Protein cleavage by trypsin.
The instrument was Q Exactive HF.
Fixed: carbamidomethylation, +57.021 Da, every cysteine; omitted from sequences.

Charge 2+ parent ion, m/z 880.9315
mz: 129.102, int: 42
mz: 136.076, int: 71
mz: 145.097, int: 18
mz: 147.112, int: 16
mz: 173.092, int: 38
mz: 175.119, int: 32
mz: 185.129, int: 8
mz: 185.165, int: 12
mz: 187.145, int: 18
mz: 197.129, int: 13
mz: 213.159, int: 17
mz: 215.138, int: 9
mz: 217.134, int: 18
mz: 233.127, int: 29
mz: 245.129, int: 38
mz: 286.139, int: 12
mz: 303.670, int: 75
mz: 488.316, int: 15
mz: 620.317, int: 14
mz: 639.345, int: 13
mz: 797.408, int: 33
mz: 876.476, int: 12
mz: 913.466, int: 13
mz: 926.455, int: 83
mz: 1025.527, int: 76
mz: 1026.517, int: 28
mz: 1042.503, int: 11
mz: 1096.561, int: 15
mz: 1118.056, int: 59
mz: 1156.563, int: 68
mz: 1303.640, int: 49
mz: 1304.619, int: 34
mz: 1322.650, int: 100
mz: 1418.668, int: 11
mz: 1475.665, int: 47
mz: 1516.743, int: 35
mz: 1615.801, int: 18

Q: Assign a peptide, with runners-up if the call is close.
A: TALGDFMVESAYSTLR, 99%

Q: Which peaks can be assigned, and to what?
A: 136.08: Y immonium; 145.10: a2; 173.09: b2; 175.12: y1; 185.13: int(AL); 187.15: int(TL-28); 197.13: int(TL-18); 215.14: int(TL); 286.14: int(LGD); 639.35: y5; 797.41: y7; 926.46: y8; 1025.53: y9; 1156.56: y10; 1303.64: y11; 1418.67: y12; 1475.67: y13